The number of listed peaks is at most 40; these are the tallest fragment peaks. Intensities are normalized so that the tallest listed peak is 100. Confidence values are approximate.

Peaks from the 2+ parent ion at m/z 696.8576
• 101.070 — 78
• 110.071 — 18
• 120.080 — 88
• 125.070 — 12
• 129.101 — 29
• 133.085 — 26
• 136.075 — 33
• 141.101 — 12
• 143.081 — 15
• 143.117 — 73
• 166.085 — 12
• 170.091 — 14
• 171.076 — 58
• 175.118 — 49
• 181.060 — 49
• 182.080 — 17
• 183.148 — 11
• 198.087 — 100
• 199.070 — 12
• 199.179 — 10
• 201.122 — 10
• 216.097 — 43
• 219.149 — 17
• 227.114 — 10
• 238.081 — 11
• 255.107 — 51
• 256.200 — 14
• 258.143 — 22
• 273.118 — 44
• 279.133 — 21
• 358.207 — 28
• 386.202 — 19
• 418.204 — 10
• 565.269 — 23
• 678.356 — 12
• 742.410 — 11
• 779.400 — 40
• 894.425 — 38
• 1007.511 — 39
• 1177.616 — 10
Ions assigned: 175.118 is y1 +R, 418.204 is y3 +QD, 565.269 is y4 +F, 678.356 is y5 +L, 779.400 is y6 +T, 894.425 is y7 +D, 1007.511 is y8 +I, 1177.616 is y10 +GI, 216.097 is b2 +[+57.0215]-AS, 273.118 is b3 +G, 386.202 is b4 +I, 198.087 is b2-H2O, 255.107 is b3-H2O, 101.070 is a1, 358.207 is a4, 258.143 is SGI internal, 120.080 is Imm-F
Shortlist:
1. [+57.0215]-ASGIIDTLFQDR, leaning
Observed mass: 1391.701 Da

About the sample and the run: Enzyme used for proteolysis: trypsin. How were the ions fragmented? By HCD.